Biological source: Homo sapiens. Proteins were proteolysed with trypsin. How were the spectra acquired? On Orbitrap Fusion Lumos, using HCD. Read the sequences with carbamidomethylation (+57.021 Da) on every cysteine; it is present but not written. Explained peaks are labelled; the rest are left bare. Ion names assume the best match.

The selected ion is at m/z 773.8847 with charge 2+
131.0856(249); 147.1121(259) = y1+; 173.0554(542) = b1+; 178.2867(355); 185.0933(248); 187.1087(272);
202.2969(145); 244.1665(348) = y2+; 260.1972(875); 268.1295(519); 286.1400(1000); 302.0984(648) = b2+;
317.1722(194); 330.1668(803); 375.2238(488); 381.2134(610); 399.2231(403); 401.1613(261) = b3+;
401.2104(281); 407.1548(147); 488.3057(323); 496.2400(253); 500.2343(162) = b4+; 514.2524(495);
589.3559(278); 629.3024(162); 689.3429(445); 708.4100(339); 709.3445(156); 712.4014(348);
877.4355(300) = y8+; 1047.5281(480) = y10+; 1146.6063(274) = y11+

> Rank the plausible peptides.
[Carbamyl]-EEVVGLTETSSQPK - very likely, 90%

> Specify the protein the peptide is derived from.
B-lymphocyte antigen CD20 (MS4A1, P11836), residues 244 to 257.

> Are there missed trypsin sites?
No, none.